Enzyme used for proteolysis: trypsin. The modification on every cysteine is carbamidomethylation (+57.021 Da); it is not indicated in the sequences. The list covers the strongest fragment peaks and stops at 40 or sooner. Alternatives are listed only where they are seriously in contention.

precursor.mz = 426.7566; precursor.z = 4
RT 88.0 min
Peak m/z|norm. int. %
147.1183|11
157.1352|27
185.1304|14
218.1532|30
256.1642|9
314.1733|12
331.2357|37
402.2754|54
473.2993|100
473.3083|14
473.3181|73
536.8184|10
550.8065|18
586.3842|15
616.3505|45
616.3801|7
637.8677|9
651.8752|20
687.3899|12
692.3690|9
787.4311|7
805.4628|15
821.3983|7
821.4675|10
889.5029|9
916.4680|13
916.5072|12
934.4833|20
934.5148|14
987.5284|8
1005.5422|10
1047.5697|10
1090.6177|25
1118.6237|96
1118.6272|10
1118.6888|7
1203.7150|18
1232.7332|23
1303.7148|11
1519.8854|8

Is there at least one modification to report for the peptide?
Negative.

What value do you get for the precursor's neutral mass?
(m/z − 1.00728) × 4 = 1702.997 Da.

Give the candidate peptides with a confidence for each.
AIELKHEPSLIAALAK
Probability correct: 99%

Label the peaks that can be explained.
mz,ion
157.1352,a(2)
185.1304,b(2)
218.1532,y(2)
256.1642,internal-IAA
314.1733,b(3)
331.2357,y(3)
402.2754,y(4)
473.3083,y(5)
550.8065,b(10)-H2O²⁺
586.3842,y(6)
616.3505,b(11)²⁺
651.8752,b(12)²⁺
687.3899,b(13)²⁺
821.4675,b(7)
987.5284,b(9)-H2O
1005.5422,b(9)
1118.6237,b(10)
1519.8854,y(14)